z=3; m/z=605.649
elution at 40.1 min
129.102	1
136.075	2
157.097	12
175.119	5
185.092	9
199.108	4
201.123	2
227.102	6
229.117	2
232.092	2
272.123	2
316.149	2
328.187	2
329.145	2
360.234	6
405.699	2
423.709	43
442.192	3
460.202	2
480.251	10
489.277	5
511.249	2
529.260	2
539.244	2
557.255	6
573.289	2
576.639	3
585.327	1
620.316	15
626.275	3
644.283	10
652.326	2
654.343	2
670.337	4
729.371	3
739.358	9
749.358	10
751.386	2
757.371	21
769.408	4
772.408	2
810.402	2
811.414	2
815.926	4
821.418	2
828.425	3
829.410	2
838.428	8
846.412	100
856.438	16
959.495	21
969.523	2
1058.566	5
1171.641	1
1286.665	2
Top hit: SPSGSLDLVLPEMEGKR
Assignment confidence: 99%
Could also be: none
Mods: none; Calculated monoisotopic mass: 1813.9244 Da; From protein: Uncharacterized protein (NEZAVI_LOCUS12840, A0A9P0HLX6); Neutral mass: 1813.925 Da; Residues the ladder does not order: S5-L6, G15-K16
Peaks accounted for:
a2+	157.10
y1+	175.12
b2+	185.09
internal PE-CO	199.11
internal SL	201.12
internal PE	227.10
internal LD	229.12
internal SGS	232.09
b3+	272.12
internal SLD	316.15
internal DLV	328.19
b4+	329.15
y3+	360.23
y7++	423.71
y8++	480.25
y4+	489.28
b6-H2O+	511.25
b6+	529.26
internal PSGSLD	557.26
y16+++	576.64
y5+	620.32
b7-H2O+	626.28
b7+	644.28
a8+	729.37
b8-H2O+	739.36
y6+	749.36
b8+	757.37
y14++	772.41
y15++	815.93
b9-H2O+	838.43
y7+	846.41
b9+	856.44
y8+	959.50
b10+	969.52
y9+	1058.57
y10+	1171.64
y11+	1286.67

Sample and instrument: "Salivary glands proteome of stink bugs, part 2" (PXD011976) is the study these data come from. The sample was sourced from Nezara viridula. Enzyme: trypsin. Instrument of acquisition: Q Exactive Plus.